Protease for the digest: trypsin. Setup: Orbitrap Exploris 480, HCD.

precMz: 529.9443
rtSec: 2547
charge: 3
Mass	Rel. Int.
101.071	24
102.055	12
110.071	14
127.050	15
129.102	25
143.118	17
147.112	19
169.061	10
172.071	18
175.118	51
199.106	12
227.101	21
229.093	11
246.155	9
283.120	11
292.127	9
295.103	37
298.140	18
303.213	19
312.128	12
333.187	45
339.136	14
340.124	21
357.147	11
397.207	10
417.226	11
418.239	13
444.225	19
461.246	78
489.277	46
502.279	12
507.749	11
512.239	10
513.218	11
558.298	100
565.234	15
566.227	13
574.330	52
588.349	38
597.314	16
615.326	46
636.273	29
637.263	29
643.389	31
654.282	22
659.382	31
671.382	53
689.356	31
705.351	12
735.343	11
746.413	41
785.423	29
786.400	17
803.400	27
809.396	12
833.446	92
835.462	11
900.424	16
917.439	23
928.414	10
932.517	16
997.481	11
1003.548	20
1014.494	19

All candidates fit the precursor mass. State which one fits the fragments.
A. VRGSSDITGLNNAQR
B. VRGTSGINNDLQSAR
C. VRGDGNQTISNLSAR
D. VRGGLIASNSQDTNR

Candidate B.

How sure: high
Matched peaks:
101.07: imm Q
175.12: y1
246.16: y2
333.19: y3
461.25: y4
507.75: b10^2
558.30: b6
574.33: y5
643.39: a7
671.38: b7
689.36: y6
785.42: b8
803.40: y7
917.44: y8
1014.49: b10